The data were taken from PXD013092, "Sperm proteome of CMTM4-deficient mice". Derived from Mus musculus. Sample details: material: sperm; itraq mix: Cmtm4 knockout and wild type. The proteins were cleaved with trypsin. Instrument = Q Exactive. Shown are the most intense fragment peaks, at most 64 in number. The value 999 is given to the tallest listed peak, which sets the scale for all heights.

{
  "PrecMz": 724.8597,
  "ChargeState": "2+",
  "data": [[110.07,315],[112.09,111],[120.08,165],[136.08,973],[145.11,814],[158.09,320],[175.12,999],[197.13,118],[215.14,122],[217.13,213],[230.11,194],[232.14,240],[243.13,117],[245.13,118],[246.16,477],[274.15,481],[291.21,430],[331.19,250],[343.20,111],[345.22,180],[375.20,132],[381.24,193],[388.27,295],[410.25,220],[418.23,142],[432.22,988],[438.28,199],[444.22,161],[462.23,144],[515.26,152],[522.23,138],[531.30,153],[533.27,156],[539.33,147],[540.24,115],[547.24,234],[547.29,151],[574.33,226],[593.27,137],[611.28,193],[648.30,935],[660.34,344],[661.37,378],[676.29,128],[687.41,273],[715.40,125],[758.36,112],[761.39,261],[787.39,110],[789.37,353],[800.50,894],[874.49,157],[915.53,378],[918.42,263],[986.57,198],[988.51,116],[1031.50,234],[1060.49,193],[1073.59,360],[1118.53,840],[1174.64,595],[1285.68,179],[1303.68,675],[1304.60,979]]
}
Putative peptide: (+144.10)-WSLELEDQER
Certainty: almost certain, 99%
Competing matches: nothing close
Mods: an iTRAQ 4-plex tag on the N-terminus; Matched intensity: 31%; Bonds covered: 8 of 9; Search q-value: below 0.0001; From protein: Nuclear pore glycoprotein p62 (Nup62, Q63850); Position in protein: 344-353; Neutral mass: 1447.705 Da
Peak annotations: 175.12 is y1; 432.22 is y3; 1118.53 is y9; 145.11 is cleaved tag; 789.37 is y6; 660.34 is b4; 158.09 is y1-NH3; 918.42 is y7; 331.19 is b1; 1031.50 is y8; 547.24 is y4; 531.30 is b3; 418.23 is b2; 676.29 is y5; 112.09 is Imm-R-NH3